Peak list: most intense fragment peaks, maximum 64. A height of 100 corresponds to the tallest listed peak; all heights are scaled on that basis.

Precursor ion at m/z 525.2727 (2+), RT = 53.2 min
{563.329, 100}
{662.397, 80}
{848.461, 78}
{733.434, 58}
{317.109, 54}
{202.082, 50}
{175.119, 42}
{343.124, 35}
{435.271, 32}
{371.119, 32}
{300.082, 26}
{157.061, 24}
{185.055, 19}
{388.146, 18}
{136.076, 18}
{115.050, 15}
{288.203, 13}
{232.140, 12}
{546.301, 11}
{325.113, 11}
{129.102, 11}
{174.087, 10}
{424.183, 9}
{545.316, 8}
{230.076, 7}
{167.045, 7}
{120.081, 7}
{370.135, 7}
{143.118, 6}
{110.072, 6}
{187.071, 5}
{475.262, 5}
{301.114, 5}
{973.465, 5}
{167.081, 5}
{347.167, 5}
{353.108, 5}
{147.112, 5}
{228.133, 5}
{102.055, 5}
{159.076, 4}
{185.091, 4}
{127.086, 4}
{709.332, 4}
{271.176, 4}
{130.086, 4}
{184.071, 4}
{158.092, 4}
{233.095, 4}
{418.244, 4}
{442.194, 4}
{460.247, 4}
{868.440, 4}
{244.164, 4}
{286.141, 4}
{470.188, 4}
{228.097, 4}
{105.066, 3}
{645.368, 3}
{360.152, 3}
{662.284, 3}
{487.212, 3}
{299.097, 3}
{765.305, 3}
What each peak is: 175.119 [y1 +R] | 288.203 [y2 +I] | 435.271 [y3 +F] | 563.329 [y4 +Q] | 662.397 [y5 +V] | 733.434 [y6 +A] | 848.461 [y7 +D] | 202.082 [b2 +SN] | 317.109 [b3 +D] | 388.146 [b4 +A] | 487.212 [b5 +V] | 158.092 [y1-NH3] | 271.176 [y2-NH3] | 418.244 [y3-NH3] | 545.316 [y4-H2O] | 546.301 [y4-NH3] | 645.368 [y5-NH3] | 184.071 [b2-H2O] | 185.055 [b2-NH3] | 299.097 [b3-H2O] | 300.082 [b3-NH3] | 370.135 [b4-H2O] | 371.119 [b4-NH3] | 470.188 [b5-NH3] | 174.087 [a2] | 360.152 [a4] | 159.076 [int. DA-CO] | 187.071 [int. DA] | 228.133 [int. VQ] | 230.076 [int. ND] | 286.141 [int. DAV] | 301.114 [int. NDA] | 120.081 [imm F]
Possible identities:
1. SNDAVQFIR (99%)
PTMs: none
Molecular formula: C45H72N14O15
Precursor error: +0.7 ppm
Backbone bonds with an ion: 7 of 8
Source protein: protein-serine/threonine phosphatase (Mp_6g19810, A0AAF6BTY1)
Residues: 368-376
Organism: Marchantia polymorpha
Precursor neutral mass: 1048.531 Da
Order not fixed by the main ion series: S1-N2

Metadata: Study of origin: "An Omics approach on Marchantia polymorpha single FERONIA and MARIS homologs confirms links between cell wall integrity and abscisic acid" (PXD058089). Taxonomy: Marchantia polymorpha. Experimental condition: run type: fraction series; material: thallus with rhizoids; pooled conditions: Tak-1, Tak-2, Mpfer-1, Mpmri-1; extract: strong cation exchange fractionation; fraction: SCX fraction 7. Protein cleavage by trypsin. Instrument: Q Exactive Plus; fragmentation: HCD.